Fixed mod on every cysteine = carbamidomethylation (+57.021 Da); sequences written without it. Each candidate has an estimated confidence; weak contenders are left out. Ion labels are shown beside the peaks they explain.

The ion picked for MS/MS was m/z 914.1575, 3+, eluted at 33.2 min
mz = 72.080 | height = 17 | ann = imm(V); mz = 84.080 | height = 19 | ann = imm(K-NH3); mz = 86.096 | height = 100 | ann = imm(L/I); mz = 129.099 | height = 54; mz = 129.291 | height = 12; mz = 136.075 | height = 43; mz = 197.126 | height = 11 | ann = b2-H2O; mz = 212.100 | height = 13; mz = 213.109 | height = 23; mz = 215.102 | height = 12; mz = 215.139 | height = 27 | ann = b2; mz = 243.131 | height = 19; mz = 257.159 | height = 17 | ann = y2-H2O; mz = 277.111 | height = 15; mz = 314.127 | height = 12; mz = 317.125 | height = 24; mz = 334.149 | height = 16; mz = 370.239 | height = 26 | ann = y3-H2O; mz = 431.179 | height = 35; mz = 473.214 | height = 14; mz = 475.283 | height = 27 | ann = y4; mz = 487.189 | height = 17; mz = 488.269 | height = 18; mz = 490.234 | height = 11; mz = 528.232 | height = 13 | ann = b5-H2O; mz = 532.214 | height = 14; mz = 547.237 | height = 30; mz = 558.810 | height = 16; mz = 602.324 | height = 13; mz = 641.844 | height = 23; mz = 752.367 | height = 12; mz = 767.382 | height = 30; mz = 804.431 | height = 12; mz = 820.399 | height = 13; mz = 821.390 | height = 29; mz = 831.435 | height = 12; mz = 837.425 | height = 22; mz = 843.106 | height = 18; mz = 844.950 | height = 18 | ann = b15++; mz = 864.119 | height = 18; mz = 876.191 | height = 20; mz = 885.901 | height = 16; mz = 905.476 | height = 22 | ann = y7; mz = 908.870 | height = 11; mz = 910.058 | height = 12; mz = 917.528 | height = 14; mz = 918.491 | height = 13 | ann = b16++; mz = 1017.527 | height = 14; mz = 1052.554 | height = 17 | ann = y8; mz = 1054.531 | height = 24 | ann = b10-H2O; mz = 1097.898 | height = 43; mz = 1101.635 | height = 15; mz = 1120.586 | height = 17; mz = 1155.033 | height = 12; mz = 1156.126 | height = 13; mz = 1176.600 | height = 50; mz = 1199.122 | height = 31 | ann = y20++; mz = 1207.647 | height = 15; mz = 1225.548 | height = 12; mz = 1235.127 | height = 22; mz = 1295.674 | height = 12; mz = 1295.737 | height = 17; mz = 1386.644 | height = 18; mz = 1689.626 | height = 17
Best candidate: ITESDVKGELFVKELFWMLSLQK (prob. 60%) / something unlisted (prob. 40%)
Neutral mass: 2739.451 Da

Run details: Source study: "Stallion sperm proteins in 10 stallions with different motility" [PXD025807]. The sample was prepared from Equus caballus. The sample: material: spermatozoa; method: reversed-phase UHPLC, positive ESI, Q-TOF, auto MS/MS, label-free. Digestion of the proteins employed trypsin. The spectra were recorded with CID fragmentation.